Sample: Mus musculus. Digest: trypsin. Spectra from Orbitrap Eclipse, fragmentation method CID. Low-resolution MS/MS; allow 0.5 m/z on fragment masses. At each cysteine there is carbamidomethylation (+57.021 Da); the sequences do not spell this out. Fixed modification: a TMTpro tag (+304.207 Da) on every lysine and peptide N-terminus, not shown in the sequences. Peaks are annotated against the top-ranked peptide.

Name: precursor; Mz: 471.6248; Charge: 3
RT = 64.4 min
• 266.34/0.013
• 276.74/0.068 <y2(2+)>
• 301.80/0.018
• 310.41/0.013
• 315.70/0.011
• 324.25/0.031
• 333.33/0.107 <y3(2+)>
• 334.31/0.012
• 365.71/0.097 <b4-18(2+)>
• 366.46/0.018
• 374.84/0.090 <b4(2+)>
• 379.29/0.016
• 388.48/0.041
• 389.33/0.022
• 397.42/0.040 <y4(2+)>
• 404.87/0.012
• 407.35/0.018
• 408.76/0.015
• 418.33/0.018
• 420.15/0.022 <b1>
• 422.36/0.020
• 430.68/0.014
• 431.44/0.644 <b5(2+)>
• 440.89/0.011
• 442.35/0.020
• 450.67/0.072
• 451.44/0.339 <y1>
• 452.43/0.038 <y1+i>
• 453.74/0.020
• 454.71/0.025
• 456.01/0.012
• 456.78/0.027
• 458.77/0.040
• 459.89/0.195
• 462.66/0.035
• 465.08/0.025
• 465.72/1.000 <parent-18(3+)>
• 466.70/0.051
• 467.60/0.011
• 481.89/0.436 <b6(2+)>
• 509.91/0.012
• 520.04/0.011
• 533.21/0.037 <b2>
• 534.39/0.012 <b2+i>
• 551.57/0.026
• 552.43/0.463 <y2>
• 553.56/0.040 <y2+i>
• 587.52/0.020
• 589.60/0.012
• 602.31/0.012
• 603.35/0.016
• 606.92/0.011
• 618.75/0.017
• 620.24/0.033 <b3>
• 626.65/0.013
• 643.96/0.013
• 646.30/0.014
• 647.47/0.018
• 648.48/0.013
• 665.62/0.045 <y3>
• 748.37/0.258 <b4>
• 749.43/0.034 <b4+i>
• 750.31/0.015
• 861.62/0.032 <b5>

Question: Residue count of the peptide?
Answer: It contains 7 residues.

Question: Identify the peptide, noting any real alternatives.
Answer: DLSQLTK (prob. 98%)